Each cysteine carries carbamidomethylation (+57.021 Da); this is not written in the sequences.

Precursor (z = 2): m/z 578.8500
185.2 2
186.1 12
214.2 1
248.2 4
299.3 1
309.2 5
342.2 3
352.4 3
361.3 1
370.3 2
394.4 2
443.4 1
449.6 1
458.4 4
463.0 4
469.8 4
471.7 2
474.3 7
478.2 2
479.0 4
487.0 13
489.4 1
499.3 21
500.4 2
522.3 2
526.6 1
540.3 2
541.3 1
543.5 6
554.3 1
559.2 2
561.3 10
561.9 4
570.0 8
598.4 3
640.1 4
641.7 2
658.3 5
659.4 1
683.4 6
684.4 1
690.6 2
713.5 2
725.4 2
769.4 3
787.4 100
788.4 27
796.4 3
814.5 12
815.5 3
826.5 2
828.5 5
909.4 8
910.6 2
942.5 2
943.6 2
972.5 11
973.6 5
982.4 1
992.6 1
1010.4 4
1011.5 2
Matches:
- ALGKPSEILTK (very high)
Elemental formula: C52H93N13O16
Share of listed intensity explained: 58%
Bonds covered: 8 of 10
Order taken from the database: P5-E7
Ion assignments:
185.2 2 ?
186.1 12 ?
214.2 1 ?
248.2 4 y2
299.3 1 ?
309.2 5 ?
342.2 3 ?
352.4 3 ?
361.3 1 ?
370.3 2 ?
394.4 2 y7^2+
443.4 1 ?
449.6 1 ?
458.4 4 y8^2+
463.0 4 ?
469.8 4 ?
471.7 2 ?
474.3 7 y4
478.2 2 ?
479.0 4 ?
487.0 13 y9^2+
489.4 1 ?
499.3 21 ?
500.4 2 ?
522.3 2 ?
526.6 1 ?
540.3 2 ?
541.3 1 ?
543.5 6 y10^2+
554.3 1 ?
559.2 2 ?
561.3 10 ?
561.9 4 ?
570.0 8 ?
598.4 3 ?
640.1 4 ?
641.7 2 ?
658.3 5 ?
659.4 1 ?
683.4 6 b7
684.4 1 b7 isotope
690.6 2 ?
713.5 2 ?
725.4 2 ?
769.4 3 y7-H2O
787.4 100 y7
788.4 27 y7 isotope
796.4 3 b8
814.5 12 ?
815.5 3 ?
826.5 2 ?
828.5 5 ?
909.4 8 b9
910.6 2 b9 isotope
942.5 2 ?
943.6 2 ?
972.5 11 y9
973.6 5 y9 isotope
982.4 1 ?
992.6 1 ?
1010.4 4 b10
1011.5 2 b10 isotope

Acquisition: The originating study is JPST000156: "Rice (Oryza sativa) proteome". Taxonomy: Oryza sativa. Conditions of this sample: material: undifferentiated cultured cells; extract: tryptic digest. Enzyme used for proteolysis: trypsin. Instrument of acquisition: LTQ Orbitrap. Expect fragment mass errors of up to 0.5 m/z.